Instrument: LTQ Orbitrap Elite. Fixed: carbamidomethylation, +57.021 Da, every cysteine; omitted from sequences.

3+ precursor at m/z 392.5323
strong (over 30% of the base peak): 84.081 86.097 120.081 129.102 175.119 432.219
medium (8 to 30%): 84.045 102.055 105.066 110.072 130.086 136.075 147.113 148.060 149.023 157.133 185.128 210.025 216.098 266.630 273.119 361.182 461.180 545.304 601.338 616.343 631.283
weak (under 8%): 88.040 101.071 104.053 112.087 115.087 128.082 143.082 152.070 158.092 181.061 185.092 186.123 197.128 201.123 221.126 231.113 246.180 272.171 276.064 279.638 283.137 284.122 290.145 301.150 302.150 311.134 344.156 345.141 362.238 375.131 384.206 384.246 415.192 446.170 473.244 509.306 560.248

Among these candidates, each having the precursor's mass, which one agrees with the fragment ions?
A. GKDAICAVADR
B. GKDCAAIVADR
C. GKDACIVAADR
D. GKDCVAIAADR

GKDCVAIAADR, choice D. Matched ions (b and y): 5 for A, 6 for B, 6 for C and 11 for D.

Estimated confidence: 0.99
Fragment matches: imm. K-NH3 = 84.08, imm. L/I = 86.10, imm. D = 88.04, imm. R-NH3 = 112.09, AA-CO internal = 115.09, AA internal = 143.08, AI-CO internal = 157.13, y1-NH3 = 158.09, y1 = 175.12, AI internal = 185.13, b2 = 186.12, y2-NH3 = 273.12, DC internal = 276.06, b3-H2O = 283.14, b3-NH3 = 284.12, y2 = 290.15, b3 = 301.15, y3-NH3 = 344.16, y3 = 361.18, DCV internal = 375.13, y4-NH3 = 415.19, y4 = 432.22, DCVA internal = 446.17, b4 = 461.18, y5 = 545.30, b5 = 560.25, y6 = 616.34, b6 = 631.28